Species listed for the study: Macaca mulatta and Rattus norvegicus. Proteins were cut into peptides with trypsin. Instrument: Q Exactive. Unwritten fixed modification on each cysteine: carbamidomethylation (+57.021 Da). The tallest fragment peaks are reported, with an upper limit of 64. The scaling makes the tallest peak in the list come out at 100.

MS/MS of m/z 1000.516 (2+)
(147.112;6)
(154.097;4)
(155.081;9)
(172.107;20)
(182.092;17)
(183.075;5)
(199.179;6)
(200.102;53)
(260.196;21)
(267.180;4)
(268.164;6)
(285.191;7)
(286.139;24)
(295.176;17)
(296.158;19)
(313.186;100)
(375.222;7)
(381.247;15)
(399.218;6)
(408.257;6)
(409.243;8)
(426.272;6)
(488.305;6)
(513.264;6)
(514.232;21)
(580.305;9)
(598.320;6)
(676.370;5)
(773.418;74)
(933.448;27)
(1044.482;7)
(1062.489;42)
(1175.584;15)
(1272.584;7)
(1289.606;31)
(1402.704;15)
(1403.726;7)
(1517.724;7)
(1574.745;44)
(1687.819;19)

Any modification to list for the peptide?
No reportable modification.

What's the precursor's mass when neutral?
1999.017 Da, the result of (m/z minus 1.00728) times 2.

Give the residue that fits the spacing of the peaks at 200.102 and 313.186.
Gap 113.084: leucine or isoleucine (L/I), residue mass 113.084.

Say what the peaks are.
y1 at 147.112, y2 at 260.196, y3 at 375.222, y4 at 488.305, y6 at 676.370, y7 at 773.418, y8 at 933.448, y9 at 1062.489, y10 at 1175.584, y11 at 1289.606, y12 at 1402.704, y13 at 1517.724, y14 at 1574.745, y15 at 1687.819, b2 at 200.102, b3 at 313.186, b4 at 426.272, b6 at 598.320, y9-H2O at 1044.482, y11-NH3 at 1272.584, b2-H2O at 182.092, b2-NH3 at 183.075, b3-H2O at 295.176, b3-NH3 at 296.158, b4-H2O at 408.257, b4-NH3 at 409.243, b6-H2O at 580.305, a2 at 172.107, a3 at 285.191, internal-PG at 155.081, internal-IGD at 286.139, internal-PGMLD at 514.232

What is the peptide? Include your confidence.
QAIIGDINIECPGMLDLK - very high, 99%

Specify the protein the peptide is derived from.
Acyl-CoA-binding domain-containing protein 7 (ACBD7, A0A1D5QHH2, Macaca mulatta), residues 35 to 52 (other genes whose proteins hold it: 1).

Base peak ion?
The signal at m/z 313.186 is annotated b3: the first 3 residues (QAI), charge 1+.

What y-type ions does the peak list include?
y1, y2, y3, y4, y6, y7, y8, y9, y10, y11, y12, y13, y14 and y15.